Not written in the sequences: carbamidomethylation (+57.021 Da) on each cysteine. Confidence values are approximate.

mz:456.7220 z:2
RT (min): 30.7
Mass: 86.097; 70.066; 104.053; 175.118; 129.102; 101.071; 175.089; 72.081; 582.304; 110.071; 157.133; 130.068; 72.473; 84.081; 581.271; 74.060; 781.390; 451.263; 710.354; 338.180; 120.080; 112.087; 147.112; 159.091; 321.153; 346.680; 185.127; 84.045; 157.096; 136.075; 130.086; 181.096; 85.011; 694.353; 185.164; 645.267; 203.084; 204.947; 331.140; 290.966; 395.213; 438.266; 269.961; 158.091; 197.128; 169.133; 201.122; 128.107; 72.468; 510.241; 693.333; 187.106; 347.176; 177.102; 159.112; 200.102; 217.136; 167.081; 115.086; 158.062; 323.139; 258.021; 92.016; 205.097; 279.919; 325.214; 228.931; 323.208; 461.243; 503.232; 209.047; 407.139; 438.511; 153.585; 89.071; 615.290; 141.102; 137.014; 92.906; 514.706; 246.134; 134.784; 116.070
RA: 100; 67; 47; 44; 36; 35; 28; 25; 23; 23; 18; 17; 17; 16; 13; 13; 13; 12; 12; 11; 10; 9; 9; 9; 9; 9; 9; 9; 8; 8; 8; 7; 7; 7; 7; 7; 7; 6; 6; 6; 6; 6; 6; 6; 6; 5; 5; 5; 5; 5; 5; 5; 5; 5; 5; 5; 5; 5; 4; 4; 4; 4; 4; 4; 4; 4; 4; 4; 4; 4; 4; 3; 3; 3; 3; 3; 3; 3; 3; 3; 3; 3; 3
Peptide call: MAQMIYR
Conf.: 0.99
Elemental formula: C39H65N11O10S2
Theoretical neutral mass: 911.4357 Da
Precursor error: -6.9 ppm
Bonds covered: 6 of 6
Species: Nitrospira moscoviensis
Stretches of unproven order: none
Peak identities: 86.097 = L/I immonium, 104.053 = M immonium, 175.118 = y1, 101.071 = Q immonium, 175.089 = a2, 582.304 = y4, 781.390 = y6, 451.263 = y3, 710.354 = y5, 338.180 = y2, 112.087 = R-NH3 immonium, 321.153 = y2-NH3, 84.045 = Q-NH3 immonium, 136.075 = Y immonium, 203.084 = b2, 331.140 = b3, 158.091 = y1-NH3, 693.333 = y5-NH3, 347.176 = y5-NH3^2

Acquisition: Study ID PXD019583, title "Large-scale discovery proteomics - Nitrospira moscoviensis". Species of origin: Nitrospira moscoviensis. Sample conditions: run type: fraction series; strain: M-1; genome: NZ_CP011801.1; material: cells; medium: NOB mineral salts medium with nitrite; setting: membrane bioreactor, steady state; extract: soluble protein fraction, high pH reversed-phase fractionated; fraction: high pH fraction 4. Enzyme used for proteolysis: trypsin. The experiment used Q Exactive as its mass spectrometer.